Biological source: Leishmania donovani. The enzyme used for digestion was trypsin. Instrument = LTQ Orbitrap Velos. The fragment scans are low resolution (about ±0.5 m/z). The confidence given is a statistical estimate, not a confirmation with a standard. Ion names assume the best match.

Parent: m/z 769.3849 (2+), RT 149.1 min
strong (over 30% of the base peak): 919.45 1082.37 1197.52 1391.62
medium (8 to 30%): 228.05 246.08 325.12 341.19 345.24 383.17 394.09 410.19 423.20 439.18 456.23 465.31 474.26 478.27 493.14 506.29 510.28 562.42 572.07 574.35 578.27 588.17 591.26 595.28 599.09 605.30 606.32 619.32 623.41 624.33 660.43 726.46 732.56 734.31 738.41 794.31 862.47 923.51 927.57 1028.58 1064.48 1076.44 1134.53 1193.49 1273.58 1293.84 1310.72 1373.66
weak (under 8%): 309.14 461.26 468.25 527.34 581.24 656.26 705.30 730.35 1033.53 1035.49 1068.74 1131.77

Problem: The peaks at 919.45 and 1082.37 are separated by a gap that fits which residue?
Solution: The separation is 162.92, consistent with tyrosine (Y) at residue mass 163.06.

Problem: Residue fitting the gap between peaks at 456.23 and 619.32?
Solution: With a residue mass of 163.06, tyrosine (Y) matches the gap of 163.09.

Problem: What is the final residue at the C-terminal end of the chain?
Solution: Lysine (K)

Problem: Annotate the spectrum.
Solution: 246.08 y2, 345.24 y3, 474.26 y4, 660.43 y5, 862.47 y7, 919.45 y8, 1082.37 y9, 1197.52 y10, 1310.72 y11, 656.26 y11^2+, 228.05 b3, 341.19 b4, 456.23 b5, 619.32 b6, 1064.48 b10, 1193.49 b11, 1391.62 b13, 730.35 y6-17, 1373.66 b13-18, 591.26 a6

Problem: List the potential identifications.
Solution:
  GGIIDYGDSWEVVK | 99%

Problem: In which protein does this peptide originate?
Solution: Vesicle-fusing ATPase (CGC20_31675, A0A504XRH1), residues 501 to 514.

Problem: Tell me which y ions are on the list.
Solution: y2, y3, y4, y5, y7, y8, y9, y10 and y11.